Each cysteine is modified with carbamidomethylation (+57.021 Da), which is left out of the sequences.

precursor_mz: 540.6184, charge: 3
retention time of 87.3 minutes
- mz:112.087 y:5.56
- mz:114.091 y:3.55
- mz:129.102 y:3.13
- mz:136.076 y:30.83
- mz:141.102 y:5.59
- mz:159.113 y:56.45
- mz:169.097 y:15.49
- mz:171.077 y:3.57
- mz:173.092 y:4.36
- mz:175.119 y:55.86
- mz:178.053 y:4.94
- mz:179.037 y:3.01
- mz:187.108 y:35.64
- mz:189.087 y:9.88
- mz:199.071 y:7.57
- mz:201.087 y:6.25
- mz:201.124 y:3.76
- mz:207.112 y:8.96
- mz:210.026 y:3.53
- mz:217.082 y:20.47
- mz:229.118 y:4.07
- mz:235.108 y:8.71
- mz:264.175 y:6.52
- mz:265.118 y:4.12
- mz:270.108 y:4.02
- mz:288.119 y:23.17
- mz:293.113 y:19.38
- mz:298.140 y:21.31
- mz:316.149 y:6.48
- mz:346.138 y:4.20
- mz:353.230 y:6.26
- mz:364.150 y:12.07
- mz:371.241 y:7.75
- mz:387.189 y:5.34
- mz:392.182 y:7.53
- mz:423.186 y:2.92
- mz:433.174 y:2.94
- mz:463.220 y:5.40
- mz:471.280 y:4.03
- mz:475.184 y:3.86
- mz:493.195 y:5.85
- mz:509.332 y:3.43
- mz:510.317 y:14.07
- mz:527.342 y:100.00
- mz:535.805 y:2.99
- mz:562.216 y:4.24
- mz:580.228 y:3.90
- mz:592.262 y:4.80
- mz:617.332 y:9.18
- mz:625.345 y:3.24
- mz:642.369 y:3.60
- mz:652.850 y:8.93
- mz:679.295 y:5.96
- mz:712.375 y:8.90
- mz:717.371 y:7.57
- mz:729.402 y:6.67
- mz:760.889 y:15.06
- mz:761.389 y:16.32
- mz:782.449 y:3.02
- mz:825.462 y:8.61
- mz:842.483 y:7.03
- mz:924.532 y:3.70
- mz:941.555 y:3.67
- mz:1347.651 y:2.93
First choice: VSEAYEVLSDPVRR (99%)
Mods: none | Chemical formula: C70H114N20O24 | Calculated mass: 1618.8315 Da | Precursor error: +1.2 ppm | Protein: Dnaj-like protein (LtaPh_3011400, A0A640KMY6) | Organism: Leishmania tarentolae | Residues the ladder does not order: P11-R13
Marked peaks: y1+ at 175.119, y4+ at 527.342, y4++ at 264.175, y5+ at 642.369, y6+ at 729.402, y7+ at 842.483, y8+ at 941.555, y8++ at 471.280, y9++ at 535.805, y10++ at 617.332, y11++ at 652.850, y12++ at 717.371, y13++ at 760.889, b2+ at 187.108, b3+ at 316.149, b4+ at 387.189, b6+ at 679.295, y4-H2O+ at 509.332, y4-NH3+ at 510.317, y5-NH3+ at 625.345, y6-NH3+ at 712.375, y7-NH3+ at 825.462, y8-NH3+ at 924.532, b2-H2O+ at 169.097, b3-H2O+ at 298.140, a2+ at 159.113, int(EA-CO) at 173.092, int(SE-CO) at 189.087, int(SE-H2O) at 199.071, int(EA) at 201.087, int(LS) at 201.124, int(AY-CO) at 207.112, int(SE) at 217.082, int(EV) at 229.118, int(AY) at 235.108, int(YE-CO) at 265.118, int(SEA-H2O) at 270.108, int(SEA) at 288.119, int(YE) at 293.113, int(EAY-H2O) at 346.138, int(PVR) at 353.230, int(EAY) at 364.150, int(YEV) at 392.182, int(AYEV) at 463.220, int(EAYE) at 493.195, imm. R-NH3 at 112.087, imm. Y at 136.076, y13++ 13C at 761.389

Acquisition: Species listed for the study: Leishmania tarentolae and Trypanosoma cruzi cruzi. Proteolysis was carried out with trypsin. Spectra were recorded on Q Exactive using HCD fragmentation.